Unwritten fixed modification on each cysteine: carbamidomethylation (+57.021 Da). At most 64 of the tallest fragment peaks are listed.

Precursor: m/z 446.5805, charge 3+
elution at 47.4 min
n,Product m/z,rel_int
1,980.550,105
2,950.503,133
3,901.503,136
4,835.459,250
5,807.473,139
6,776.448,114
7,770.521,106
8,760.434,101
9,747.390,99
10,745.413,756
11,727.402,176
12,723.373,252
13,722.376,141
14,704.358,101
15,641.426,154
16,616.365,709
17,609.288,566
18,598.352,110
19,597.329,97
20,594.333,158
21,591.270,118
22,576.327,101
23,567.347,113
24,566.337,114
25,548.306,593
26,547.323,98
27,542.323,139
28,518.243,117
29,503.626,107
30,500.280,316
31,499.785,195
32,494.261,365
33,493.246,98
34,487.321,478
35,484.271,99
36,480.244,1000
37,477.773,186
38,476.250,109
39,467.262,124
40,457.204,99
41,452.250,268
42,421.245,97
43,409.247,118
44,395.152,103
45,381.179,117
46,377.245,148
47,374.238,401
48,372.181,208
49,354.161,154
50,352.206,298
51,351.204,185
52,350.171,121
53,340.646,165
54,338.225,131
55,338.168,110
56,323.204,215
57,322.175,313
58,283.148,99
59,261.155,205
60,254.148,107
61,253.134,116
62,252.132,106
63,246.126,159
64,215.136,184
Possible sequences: {"ELPPGVEELLNK": "99%"}
PTMs: none
Elemental formula: C60H100N14O20
Monoisotopic mass: 1336.7238 Da
Precursor mass error: -3.1 ppm
Explained intensity: 54%
Backbone bonds with an ion: 9 of 11
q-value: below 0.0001
Taxon: Homo sapiens
Residues the ladder does not order: E1-L2, N11-K12
Peak assignments: 215.136 = a2+, 252.132 = internal PPG, 254.148 = internal PGV, 261.155 = y2+, 322.175 = b3-H2O+, 351.204 = internal PPGV, 374.238 = y3+, 476.250 = b5-H2O+, 480.244 = internal PPGVE, 487.321 = y4+, 494.261 = b5+, 499.785 = y9++, 548.306 = y10++, 598.352 = y5-H2O+, 609.288 = internal PPGVEE, 616.365 = y5+, 704.358 = b7-H2O+, 722.376 = b7+, 727.402 = y6-H2O+, 745.413 = y6+, 901.503 = y8+, 980.550 = y9-H2O+

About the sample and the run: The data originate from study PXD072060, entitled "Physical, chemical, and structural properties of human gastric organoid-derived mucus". The study covers Homo sapiens and Sus scrofa domesticus. The digesting enzyme was trypsin. The experiment used Bruker Daltonics timsTOF series as its mass spectrometer.